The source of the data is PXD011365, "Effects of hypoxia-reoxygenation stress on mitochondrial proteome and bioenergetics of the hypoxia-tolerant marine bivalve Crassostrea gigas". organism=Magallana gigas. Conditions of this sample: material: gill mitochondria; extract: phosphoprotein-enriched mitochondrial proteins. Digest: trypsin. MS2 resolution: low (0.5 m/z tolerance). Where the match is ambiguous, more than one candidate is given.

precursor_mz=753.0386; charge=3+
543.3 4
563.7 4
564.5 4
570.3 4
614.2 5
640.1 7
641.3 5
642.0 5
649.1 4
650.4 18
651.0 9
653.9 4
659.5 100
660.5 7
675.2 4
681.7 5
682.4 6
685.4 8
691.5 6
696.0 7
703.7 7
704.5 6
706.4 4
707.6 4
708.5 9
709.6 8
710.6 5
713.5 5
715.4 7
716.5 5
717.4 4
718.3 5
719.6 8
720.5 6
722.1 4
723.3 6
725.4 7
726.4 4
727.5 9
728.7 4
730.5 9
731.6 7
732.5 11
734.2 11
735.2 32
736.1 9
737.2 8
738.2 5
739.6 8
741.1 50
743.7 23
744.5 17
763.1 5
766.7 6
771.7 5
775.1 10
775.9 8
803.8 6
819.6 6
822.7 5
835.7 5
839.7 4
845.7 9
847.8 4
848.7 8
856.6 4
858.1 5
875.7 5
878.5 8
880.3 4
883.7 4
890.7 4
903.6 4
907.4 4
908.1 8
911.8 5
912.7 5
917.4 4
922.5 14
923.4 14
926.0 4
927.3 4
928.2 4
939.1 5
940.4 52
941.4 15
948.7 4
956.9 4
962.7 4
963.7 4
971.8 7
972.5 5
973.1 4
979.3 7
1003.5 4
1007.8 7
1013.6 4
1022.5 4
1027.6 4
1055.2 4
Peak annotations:
543.3  y5
715.4  y7
878.5  y8
659.5  y13++
727.5  b6
650.4  y13-H2O++
922.5  b8-H2O
923.4  b8-NH3
940.4  b8 or y18++
Likeliest peptide: LYTEGYNVPPGSTYTAVEAPK
Conf.: confident
Modifications: none | Calculated monoisotopic mass: 2256.0950 Da | Error: -0.5 ppm | Matched intensity: 27% | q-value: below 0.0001 | Neutral mass: 2256.094 Da